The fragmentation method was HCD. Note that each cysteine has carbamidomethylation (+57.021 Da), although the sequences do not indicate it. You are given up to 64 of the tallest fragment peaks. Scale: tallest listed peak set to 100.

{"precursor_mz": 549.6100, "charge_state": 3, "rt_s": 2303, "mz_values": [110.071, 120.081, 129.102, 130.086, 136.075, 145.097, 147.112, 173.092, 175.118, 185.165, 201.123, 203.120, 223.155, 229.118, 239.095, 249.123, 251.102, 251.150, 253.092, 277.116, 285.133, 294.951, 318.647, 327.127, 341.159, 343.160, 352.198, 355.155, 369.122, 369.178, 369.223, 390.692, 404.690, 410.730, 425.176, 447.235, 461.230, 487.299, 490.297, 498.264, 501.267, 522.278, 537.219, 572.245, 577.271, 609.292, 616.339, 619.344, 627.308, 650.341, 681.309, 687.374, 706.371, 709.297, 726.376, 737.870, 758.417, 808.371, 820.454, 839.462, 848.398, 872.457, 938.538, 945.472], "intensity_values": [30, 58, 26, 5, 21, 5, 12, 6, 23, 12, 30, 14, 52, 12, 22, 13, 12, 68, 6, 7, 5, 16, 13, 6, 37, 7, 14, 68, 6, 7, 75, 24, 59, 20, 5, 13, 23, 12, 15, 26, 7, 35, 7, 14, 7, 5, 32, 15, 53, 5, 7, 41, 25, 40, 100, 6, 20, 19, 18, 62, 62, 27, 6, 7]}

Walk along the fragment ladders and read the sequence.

Given a precursor m/z of 549.6100 and a charge of 3+, the neutral mass equals 1645.808 Da.

y series, reading in from the C-terminus, initial value water plus a proton (19.018):
y1 175.118: +156.100 = R
y3 369.223: +194.105 = a mass that would fit P + P
y4 498.264: +129.041 = E
y5 627.308: +129.044 = E
y6 726.376: +99.068 = V
y7 839.462: +113.086 = L/I
From the end of the y ladder to the whole peptide (MH+): 807.35 = a gap that this step does not resolve

b series, N-terminal residue first, counted from a proton (1.007):
b2 173.092: +172.085 = possibly A + T (order not shown)
b4 425.176: +252.084 = possibly D + H (order not shown)
b5 572.245: +147.069 = F
b6 709.297: +137.052 = H
b7 808.371: +99.074 = V

From these steps alone: [172.085 Da][252.084 Da]FHVLVEE[194.105 Da]R. L is written for L/I.

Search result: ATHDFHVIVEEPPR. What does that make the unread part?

Gap 172.085 -> AT (172.085)
Gap 252.084 -> HD (252.086)
Gap 194.105 -> PP (194.106)
Its calculated mass is 1645.821 Da, and the precursor gives 1645.808.

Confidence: probable, 90%
Fragment annotation: [(110.071, "Imm-H"), (120.081, "Imm-F"), (145.097, "a2"), (173.092, "b2"), (175.118, "y1"), (201.123, "internal VE-CO"), (229.118, "internal VE"), (253.092, "internal HD"), (285.133, "internal FH"), (352.198, "y3-NH3"), (355.155, "b6²⁺"), (369.223, "y3"), (404.690, "b7²⁺"), (425.176, "b4"), (461.230, "b8²⁺"), (498.264, "y4"), (537.219, "internal HDFH"), (572.245, "b5"), (609.292, "y5-H2O"), (627.308, "y5"), (681.309, "a6"), (709.297, "b6"), (726.376, "y6"), (737.870, "y12²⁺"), (808.371, "b7"), (839.462, "y7")]